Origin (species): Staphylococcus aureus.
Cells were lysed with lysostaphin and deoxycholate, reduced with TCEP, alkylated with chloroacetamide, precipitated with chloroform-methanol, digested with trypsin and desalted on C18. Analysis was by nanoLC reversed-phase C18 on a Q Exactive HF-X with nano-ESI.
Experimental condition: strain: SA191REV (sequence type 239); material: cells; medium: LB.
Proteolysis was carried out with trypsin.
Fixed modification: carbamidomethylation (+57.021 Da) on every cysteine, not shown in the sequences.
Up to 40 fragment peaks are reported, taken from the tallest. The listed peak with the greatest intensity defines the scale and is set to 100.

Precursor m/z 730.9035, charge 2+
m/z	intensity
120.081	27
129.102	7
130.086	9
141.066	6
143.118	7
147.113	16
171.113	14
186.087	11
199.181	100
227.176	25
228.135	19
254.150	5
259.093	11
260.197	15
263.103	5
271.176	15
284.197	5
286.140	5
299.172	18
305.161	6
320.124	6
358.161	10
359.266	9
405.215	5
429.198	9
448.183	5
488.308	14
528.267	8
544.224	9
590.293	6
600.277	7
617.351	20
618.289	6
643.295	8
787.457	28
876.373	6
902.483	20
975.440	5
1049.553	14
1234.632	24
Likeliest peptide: ILGGAFDGIEEVIK - 99%
Modifications: none
Share of listed intensity explained: 82%
Bonds covered: 10 of 13
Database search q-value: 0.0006
Protein: ATP-dependent Clp protease ATP-binding subunit ClpX (clpX, P63789)
Location: 244-257
Protein's organism: Staphylococcus aureus
Precursor neutral mass: 1459.792 Da
Order taken from the database: G4-A5, G8-I9
Explained peaks:
y1 147.113
y2 260.197
y3 359.266
y4 488.308
y5 617.351
y7 787.457
y8 902.483
y9 1049.553
y12 1234.632
b2 227.176
b3 284.197
y1-H2O 129.102
y1-NH3 130.086
a2 199.181
int LG-CO 143.118
int LG 171.113
int GGA 186.087
int LGG 228.135
int EE 259.093
int FD 263.103
int DGI 286.140
int LGGA 299.172
int FDG 320.124
int EEV 358.161
int GIEE 429.198
imm. F 120.081